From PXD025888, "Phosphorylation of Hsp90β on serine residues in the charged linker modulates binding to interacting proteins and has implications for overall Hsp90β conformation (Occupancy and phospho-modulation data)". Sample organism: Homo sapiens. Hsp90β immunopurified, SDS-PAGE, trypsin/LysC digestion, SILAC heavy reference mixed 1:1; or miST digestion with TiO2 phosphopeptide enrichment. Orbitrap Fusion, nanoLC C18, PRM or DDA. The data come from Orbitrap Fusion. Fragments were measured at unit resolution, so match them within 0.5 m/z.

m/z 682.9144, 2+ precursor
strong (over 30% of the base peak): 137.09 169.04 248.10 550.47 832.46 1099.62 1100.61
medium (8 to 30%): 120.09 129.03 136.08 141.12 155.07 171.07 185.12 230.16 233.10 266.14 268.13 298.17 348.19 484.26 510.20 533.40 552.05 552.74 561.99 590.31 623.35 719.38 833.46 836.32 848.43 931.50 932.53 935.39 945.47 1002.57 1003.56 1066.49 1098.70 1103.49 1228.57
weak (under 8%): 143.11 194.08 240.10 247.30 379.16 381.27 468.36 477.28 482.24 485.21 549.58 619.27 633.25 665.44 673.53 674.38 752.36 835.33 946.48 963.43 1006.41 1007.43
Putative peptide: K(+8.01)EPAVLELEGK(+8.01)K(+8.01)
Reliability: firm
Modifications: a heavy SILAC label on K1, a heavy SILAC label on K11 and a heavy SILAC label on K12 | Elemental formula: C42[13C]18H105N9[15N]6O19 | Precursor mass error: +0.4 ppm | Intensity explained: 54% | Bonds covered: 10 of 11 | Protein match: Adenylyl cyclase-associated protein 1 (CAP1, Q01518) | Organism: Homo sapiens | Precursor neutral mass: 1363.814 Da
Marked peaks: 137.09 y1-H2O+ | 155.07 y1+ | 248.10 b2-H2O+ | 266.14 b2+ | 348.19 y3+ | 477.28 y4+ | 533.40 b5+ | 550.47 y10++ | 590.31 y5+ | 719.38 y6+ | 832.46 y7+ | 833.46 y7+ 13C | 931.50 y8+ | 932.53 y8+ 13C | 1002.57 y9+ | 1003.56 y9+ 13C | 1099.62 y10+ | 1100.61 y10+ 13C | 1228.57 y11+